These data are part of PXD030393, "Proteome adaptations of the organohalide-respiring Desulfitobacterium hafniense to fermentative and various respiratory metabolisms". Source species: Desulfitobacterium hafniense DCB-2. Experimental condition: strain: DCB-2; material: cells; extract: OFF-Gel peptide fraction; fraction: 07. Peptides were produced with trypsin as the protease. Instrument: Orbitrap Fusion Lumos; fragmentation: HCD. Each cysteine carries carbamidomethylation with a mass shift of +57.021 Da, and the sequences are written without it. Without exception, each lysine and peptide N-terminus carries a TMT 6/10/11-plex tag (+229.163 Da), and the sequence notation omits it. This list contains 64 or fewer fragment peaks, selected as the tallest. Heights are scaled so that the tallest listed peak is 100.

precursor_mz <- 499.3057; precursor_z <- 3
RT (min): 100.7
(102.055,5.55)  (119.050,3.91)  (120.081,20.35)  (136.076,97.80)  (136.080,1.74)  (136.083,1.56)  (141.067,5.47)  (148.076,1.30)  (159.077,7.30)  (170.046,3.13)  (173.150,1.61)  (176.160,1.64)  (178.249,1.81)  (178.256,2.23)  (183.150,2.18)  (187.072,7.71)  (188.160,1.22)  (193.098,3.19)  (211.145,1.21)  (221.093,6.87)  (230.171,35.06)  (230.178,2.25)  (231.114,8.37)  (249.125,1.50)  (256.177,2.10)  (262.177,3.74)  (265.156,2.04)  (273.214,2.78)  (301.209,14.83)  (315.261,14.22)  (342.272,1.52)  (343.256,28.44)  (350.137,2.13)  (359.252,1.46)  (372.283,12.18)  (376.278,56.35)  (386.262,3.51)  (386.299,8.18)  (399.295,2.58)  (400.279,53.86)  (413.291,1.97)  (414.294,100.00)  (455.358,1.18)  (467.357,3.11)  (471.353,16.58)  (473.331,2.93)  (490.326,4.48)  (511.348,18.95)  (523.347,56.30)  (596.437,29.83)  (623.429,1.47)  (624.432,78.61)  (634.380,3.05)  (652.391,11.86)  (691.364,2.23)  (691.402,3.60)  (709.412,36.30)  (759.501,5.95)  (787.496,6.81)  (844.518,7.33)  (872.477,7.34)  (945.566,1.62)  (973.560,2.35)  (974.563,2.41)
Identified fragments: 376.278 [y1], 523.347 [y2], 262.177 [y2 2+], 652.391 [y3], 709.412 [y4], 872.477 [y5], 343.256 [b1], 414.294 [b2], 511.348 [b3], 624.432 [b4], 787.496 [b5], 844.518 [b6], 973.560 [b7], 359.252 [y1-NH3], 634.380 [y3-H2O], 691.402 [y4-H2O], 315.261 [a1], 386.299 [a2], 596.437 [a4], 759.501 [a5], 945.566 [a7], 159.077 [internal GE-CO], 183.150 [internal PL-CO], 187.072 [internal GE], 193.098 [internal YG-CO], 211.145 [internal PL], 221.093 [internal YG], 350.137 [internal YGE], 102.055 [E immonium], 120.081 [F immonium], 136.076 [Y immonium], 230.171 [whole tag], 974.563 [b7 M+1]
Peptide call: LAPLYGEFK
P(correct): 0.99
Modified residues: only the fixed ones | Elemental formula: C67[13C]8H116N12[15N]2O17 | Theoretical neutral mass: 1494.8852 Da | Precursor mass error: +6.7 ppm | Share of listed intensity explained: 80% | Backbone bonds with an ion: 8 of 8 | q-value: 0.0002 | From protein: Peptidase M16 domain protein (Dhaf_3667, B8FQZ7) | Measured neutral mass: 1494.895 Da | Stretches of unproven order: none